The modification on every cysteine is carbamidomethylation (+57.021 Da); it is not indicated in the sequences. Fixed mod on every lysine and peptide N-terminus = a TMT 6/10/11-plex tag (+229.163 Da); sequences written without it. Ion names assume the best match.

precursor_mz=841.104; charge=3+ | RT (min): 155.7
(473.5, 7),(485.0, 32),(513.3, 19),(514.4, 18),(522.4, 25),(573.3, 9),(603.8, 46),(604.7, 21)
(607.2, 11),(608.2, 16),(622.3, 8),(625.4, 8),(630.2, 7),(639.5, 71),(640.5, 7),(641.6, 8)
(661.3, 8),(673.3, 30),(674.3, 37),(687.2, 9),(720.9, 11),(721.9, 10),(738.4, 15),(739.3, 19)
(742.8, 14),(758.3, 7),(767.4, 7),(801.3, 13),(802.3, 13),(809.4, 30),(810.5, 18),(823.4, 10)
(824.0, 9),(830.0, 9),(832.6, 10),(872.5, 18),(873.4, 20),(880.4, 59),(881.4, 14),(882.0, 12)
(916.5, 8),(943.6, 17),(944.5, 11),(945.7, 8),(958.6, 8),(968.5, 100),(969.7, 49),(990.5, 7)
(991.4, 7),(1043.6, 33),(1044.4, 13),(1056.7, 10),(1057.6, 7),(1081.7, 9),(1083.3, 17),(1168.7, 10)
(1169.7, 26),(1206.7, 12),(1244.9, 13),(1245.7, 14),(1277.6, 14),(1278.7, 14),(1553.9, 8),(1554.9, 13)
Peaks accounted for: y5 = 687.2 | y6 +A = 758.3 | y8 +PL = 968.5 | y8^2+ = 485.0 | y9 +L = 1081.7 | y10 +Y = 1244.9 | b5 = 767.4 | b6 +I = 880.4 | b7 +Y = 1043.6 | b8 +Y = 1206.7 | b8^2+ = 603.8 | b9 +A = 1277.6 | b9^2+ = 639.5 | b10^2+ +Y = 720.9 | b11 +L = 1553.9 | b9-H2O^2+ = 630.2 | b6 iso1 = 881.4 | y8 iso1 = 969.7 | b7 iso1 = 1044.4 | b9 iso1 = 1278.7
ID: FSSTDIYYAYLPLAHVFER - 0.99
Modifications: only the fixed ones; Calculated monoisotopic mass: 2520.2892 Da; Share of listed intensity explained: 46%; Source protein: Long chain acyl-CoA synthetase 7 (PAPYR_5786, A0ABQ8UL13); Protein positions: 290-308; Neutral mass: 2520.290 Da; Residues the ladder does not order: F1-D5, P12-L13, H15-R19

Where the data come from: The sample was prepared from Paratrimastix pyriformis. Sample conditions: material: cells; tmt channels: differential centrifugation subcellular fractions (LOPIT). The proteins underwent trypsin digestion. Fragment spectra were generated by CID and measured on Orbitrap Fusion. Fragments were measured at unit resolution, so match them within 0.5 m/z.